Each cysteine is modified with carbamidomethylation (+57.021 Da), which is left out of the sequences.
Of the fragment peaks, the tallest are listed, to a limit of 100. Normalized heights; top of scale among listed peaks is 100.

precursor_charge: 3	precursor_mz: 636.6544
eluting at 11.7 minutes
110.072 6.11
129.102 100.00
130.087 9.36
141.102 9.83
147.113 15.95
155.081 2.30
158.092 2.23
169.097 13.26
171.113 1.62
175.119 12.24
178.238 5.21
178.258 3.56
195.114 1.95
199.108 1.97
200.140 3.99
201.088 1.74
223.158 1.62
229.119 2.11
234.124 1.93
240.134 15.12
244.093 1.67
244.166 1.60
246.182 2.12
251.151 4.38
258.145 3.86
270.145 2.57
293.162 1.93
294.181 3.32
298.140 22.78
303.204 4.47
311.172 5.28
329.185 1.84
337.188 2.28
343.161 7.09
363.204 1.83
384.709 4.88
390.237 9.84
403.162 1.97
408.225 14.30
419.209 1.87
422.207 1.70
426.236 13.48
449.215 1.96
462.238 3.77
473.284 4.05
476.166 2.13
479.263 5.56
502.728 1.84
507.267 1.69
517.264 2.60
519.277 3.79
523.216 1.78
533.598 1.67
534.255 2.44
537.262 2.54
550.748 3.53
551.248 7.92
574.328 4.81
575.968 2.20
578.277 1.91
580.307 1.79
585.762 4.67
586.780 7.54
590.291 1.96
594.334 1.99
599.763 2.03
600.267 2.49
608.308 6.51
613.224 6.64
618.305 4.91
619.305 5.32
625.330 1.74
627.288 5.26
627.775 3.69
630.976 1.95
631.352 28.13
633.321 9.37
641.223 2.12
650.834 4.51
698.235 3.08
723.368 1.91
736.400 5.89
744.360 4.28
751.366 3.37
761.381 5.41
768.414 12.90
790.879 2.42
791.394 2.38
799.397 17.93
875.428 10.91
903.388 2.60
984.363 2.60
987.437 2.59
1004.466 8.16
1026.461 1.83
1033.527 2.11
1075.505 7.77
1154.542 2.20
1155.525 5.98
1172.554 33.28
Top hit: (-17.03)-QAKPAEKPAENQNESGVK
Chance of being right: 0.99
PTMs: cyclisation to pyroglutamate on the N-terminus | Monoisotopic mass: 1906.9385 Da | Error: +1.5 ppm | Precursor neutral mass: 1906.941 Da | Order taken from the database: Q1-A2
Fragment annotation: 147.113 = y1+; 246.182 = y2+; 303.204 = y3+; 390.237 = y4+; 519.277 = y5+; 633.321 = y6+; 761.381 = y7+; 875.428 = y8+; 1004.466 = y9+; 1075.505 = y10+; 1172.554 = y11+; 586.780 = y11++; 650.834 = y12++; 799.397 = y15++; 575.968 = y16+++; 311.172 = b3+; 408.225 = b4+; 479.263 = b5+; 240.134 = b5++; 608.308 = b6+; 736.400 = b7+; 1033.527 = b10+; 517.264 = b10++; 129.102 = y1-H2O+; 130.087 = y1-NH3+; 744.360 = y7-NH3+; 987.437 = y9-NH3+; 1154.542 = y11-H2O+; 1155.525 = y11-NH3+; 578.277 = y11-NH3++; 790.879 = y15-NH3++; 293.162 = b3-H2O+; 462.238 = b5-NH3+; 590.291 = b6-H2O+; 155.081 = a2+; 580.307 = a6+; 630.976 = precursor-NH3+++; 298.140 = int PAE; 329.185 = int AEK; 426.236 = int KPAE

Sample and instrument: Organism: Moorella thermoacetica ATCC 39073. Conditions of this sample: strain: ATCC 39073. The protein sample was treated with trypsin for digestion. Fragmentation: HCD; instrument: Orbitrap Fusion Lumos.